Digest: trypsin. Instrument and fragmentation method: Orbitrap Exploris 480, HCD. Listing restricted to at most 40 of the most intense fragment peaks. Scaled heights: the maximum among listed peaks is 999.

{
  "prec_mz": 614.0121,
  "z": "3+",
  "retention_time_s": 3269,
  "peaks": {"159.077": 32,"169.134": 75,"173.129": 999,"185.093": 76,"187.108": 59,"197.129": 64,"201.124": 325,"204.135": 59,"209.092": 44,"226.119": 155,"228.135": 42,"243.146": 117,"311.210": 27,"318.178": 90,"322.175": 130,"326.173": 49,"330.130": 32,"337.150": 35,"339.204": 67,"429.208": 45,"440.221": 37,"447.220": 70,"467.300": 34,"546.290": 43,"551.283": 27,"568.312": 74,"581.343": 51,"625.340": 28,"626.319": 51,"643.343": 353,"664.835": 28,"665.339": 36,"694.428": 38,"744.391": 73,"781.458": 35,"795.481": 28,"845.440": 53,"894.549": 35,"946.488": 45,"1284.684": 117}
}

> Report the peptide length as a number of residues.
It contains 18 residues.

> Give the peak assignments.
204.135: y2 +KG
318.178: y3 +N
447.220: y4 +E
546.290: y5 +V
643.343: y6 +P
322.175: y6^2
744.391: y7 +T
845.440: y8 +T
946.488: y9 +T
1284.684: y13
201.124: b2 +TV
781.458: b8
894.549: b9 +L
187.108: y2-NH3
429.208: y4-H2O
626.319: y6-NH3
173.129: a2
169.134: int(PV-CO)
197.129: int(PV)
226.119: int(PAG)
228.135: int(LN)
243.146: int(NK)
326.173: int(PVE)
339.204: int(PAGL)
568.312: int(PVENK)

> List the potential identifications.
  TVLNKPAGLTTTPVENKG | high

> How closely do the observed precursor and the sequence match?
Referenced to the computed m/z of 614.0107, the error is +2.3 ppm.

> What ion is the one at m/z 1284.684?
The ion y13 accounts for m/z 1284.684: the last 13 residues (PAGLTTTPVENKG), charge 1+.

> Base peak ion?
Ion a2 is the peak at m/z 173.129: the first 2 residues (TV), charge 1+, minus CO.

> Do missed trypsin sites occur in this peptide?
After K17; 1 in total.